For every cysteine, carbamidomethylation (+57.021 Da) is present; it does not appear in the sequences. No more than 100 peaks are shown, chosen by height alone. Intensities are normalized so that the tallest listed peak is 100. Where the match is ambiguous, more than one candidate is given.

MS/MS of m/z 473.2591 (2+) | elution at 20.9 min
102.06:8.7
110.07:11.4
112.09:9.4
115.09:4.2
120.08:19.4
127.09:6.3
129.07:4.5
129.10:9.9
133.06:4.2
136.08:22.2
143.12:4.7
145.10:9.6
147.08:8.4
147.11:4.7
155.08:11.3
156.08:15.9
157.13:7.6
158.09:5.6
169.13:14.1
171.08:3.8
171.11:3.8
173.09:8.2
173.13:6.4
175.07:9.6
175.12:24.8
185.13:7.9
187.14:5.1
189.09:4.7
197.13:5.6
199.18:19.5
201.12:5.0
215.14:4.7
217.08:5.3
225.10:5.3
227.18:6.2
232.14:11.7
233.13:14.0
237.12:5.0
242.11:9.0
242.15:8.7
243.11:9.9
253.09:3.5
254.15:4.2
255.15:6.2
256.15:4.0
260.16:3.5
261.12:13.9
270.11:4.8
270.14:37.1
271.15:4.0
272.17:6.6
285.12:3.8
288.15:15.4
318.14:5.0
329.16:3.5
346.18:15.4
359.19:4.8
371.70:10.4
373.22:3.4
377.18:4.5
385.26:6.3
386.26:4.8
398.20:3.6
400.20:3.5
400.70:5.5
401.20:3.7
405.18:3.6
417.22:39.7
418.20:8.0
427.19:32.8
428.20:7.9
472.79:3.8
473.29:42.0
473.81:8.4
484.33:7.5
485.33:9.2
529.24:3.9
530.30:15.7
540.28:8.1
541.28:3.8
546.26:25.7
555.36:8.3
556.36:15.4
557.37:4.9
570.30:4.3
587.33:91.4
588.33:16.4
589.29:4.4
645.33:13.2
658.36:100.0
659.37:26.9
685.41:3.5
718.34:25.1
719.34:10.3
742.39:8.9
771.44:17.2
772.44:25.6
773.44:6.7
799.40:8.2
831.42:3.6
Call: SSIAGIAGNR
Certainty: 99%
PTMs: none
Matched intensity: 41%
Cleavages seen: 7 of 9
Species: Mycobacterium tuberculosis
Observed mass: 944.504 Da
Termini: one end was not made by the enzyme
Assigned peaks: y7+ = 658.36; y6+ = 587.33; y4+ = 417.22; b3-H2O+ = 270.14; y7+ 13C = 659.37; y1+ = 175.12; y8+ = 771.44; y6+ 13C = 588.33; y5+ = 530.30; b3+ = 288.15; y3+ = 346.18; int. AGN = 243.11; b2+ = 175.07; imm. R-NH3 = 112.09; int. IAG = 242.15; a2+ = 147.08; y1-NH3+ = 158.09; b4+ = 359.19; y6-NH3+ = 570.30; y2-H2O+ = 271.15; b5-H2O+ = 398.20; y4-NH3+ = 400.20; a3+ = 260.16; y3-NH3+ = 329.16

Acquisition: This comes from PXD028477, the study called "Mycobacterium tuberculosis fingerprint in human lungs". Organisms in this study: Homo sapiens and Mycobacterium tuberculosis H37Rv. Sample details: material: exhaled breath condensate; extract: total protein, trypsin digest. Protein cleavage by trypsin. Which instrument? Q Exactive HF-X.